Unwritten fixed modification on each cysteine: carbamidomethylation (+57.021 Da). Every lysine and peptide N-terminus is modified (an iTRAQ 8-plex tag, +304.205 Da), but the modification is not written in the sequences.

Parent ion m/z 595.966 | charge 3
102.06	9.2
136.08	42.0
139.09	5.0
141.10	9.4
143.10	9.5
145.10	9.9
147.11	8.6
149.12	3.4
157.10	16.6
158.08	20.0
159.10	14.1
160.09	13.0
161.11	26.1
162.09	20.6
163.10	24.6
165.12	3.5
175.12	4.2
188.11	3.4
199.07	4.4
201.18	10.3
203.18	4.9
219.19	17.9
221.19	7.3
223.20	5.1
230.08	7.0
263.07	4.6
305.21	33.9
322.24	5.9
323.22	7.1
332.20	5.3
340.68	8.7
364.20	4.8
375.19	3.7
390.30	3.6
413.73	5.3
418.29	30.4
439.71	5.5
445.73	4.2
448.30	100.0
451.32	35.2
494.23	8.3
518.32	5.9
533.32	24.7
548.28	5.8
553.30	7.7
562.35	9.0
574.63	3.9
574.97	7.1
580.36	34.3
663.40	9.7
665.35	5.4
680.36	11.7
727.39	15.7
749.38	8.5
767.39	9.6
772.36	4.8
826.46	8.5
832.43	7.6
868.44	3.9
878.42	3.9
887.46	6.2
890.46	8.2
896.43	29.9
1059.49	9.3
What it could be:
1) LDM[Oxidation]SEYM[Oxidation]EK (prob. 0.50)
2) IDM[Oxidation]SEYM[Oxidation]EK (prob. 0.50)
Precursor neutral mass: 1784.876 Da
Peak annotations (top candidate): imm. E (102.06), imm. Y (136.08), intact tag (305.21), y3-CH4SO++ (332.20), y3++ (364.20), a1 (390.30), y4-CH4SO++ (413.73), b1 (418.29), y4++ (445.73), y1 (451.32), b2 (533.32), y2-H2O (562.35), p-CH4SO+++ (574.63), p-CH4SO+++ M+1 (574.97), y2 (580.36), y3-CH4SO (663.40), b3 (680.36), y3 (727.39), b4-H2O (749.38), b4 (767.39), y4-CH4SO (826.46), b5-CH4SO (832.43), b5-H2O (878.42), y4 (890.46), b5 (896.43), b6 (1059.49)

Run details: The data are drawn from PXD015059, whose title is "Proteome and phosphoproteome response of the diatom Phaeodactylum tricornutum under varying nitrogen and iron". Species of origin: Phaeodactylum tricornutum. Recorded for this sample: material: cells. Proteolysis: trypsin. Data acquired on LTQ Orbitrap Velos.